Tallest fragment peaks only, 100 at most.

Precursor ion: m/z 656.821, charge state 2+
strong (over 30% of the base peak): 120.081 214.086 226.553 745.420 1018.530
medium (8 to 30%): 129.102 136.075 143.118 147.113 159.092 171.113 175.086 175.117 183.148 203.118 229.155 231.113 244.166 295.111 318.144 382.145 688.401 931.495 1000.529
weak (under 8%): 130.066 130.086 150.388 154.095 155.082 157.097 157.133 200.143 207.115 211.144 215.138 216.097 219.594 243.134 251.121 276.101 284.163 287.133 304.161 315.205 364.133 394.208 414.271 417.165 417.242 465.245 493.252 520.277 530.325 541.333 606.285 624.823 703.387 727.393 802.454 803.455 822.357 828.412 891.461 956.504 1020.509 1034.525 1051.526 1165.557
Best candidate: FM(ox)SWGGTLIER
Posterior probability: 99%
PTMs: oxidation on M2 | Chemical formula: C59H89N15O17S | Theoretical neutral mass: 1311.6282 Da | Cleavages seen: 9 of 10 | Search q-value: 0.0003 | Protein: Peptide ABC transporter substrate-binding protein (CBS1_06675, A0ABX5QSF3) | Location: 62-72 | Protein's organism: Fervidobacterium changbaicum | Precursor neutral mass: 1311.627 Da | Peptide ends: one end was not made by the enzyme | Order not shown by the fragments: G6-T7
Assigned peaks:
120.081 → imm(F)
159.092 → imm(W)
175.117 → y(1)
216.097 → int. GGT
231.113 → b(2)-CH4SO
287.133 → y(2)-NH3
295.111 → b(2)
304.161 → y(2)
318.144 → b(3)-CH4SO
364.133 → b(3)-H2O
382.145 → b(3)
417.242 → y(3)
530.325 → y(4)
624.823 → precursor-CH4SO^2
688.401 → y(6)
745.420 → y(7)
931.495 → y(8)
1000.529 → y(9)-H2O
1018.530 → y(9)
1165.557 → y(10)

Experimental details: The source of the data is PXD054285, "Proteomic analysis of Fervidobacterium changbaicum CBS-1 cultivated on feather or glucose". Sample organism: Fervidobacterium changbaicum. The enzyme used for digestion was trypsin. The experiment used Orbitrap Exploris 480 as its mass spectrometer.